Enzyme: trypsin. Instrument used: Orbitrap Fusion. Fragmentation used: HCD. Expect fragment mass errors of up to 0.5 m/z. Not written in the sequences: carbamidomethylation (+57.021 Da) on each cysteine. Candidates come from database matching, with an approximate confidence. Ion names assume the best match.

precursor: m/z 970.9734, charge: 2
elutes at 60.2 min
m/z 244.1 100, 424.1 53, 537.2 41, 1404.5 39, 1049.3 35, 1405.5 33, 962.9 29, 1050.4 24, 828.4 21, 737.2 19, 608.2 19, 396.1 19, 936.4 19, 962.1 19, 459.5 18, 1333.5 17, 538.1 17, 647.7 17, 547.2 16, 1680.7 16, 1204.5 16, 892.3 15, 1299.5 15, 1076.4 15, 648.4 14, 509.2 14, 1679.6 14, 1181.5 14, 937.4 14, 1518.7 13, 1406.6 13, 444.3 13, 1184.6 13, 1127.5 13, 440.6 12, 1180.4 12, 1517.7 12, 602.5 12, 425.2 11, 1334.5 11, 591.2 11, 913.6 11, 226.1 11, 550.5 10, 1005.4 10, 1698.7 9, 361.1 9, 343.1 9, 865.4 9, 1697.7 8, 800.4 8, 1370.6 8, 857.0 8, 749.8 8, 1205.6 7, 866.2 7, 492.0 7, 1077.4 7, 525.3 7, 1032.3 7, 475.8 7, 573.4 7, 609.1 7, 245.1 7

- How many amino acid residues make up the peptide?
  18 amino acid residues.

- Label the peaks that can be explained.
  226.1: y2-18 | 244.1: y2 | 343.1: y3 | 396.1: a4 | 424.1: b4 | 425.2: b4 13C | 444.3: y4 | 509.2: a5 | 525.3: b10^2 | 537.2: b5 | 538.1: b5 13C | 591.2: b6-17 | 608.2: b6 | 609.1: b6 13C | 737.2: b7 | 828.4: y15^2 | 865.4: b8 | 892.3: y8 | 913.6: y17^2 | 936.4: b9 | 937.4: b9 13C | 962.1: prec-18^2 | 962.9: prec-17^2 | 1005.4: y9 | 1032.3: b10-17 | 1049.3: b10 | 1050.4: b10 13C | 1076.4: y10 | 1077.4: y10 13C | 1180.4: b11 | 1204.5: y11 | 1205.6: y11 13C | 1333.5: y12 | 1334.5: y12 13C | 1404.5: y13 | 1405.5: y13 13C | 1517.7: y14 | 1518.7: y14 13C | 1679.6: b16-18 | 1680.7: b16-17 | 1697.7: b16 | 1698.7: b16 13C

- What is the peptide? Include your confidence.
  DNGHIAEQAIMTTDTVPK
ID confidence: 99%

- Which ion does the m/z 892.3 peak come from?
  The ion y8 gives the peak at m/z 892.3; it corresponds to the last 8 residues (MTTDTVPK), charge 1+.

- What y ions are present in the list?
  y2, y3, y4, y8, y9, y10, y11, y12, y13, y14, y15 and y17.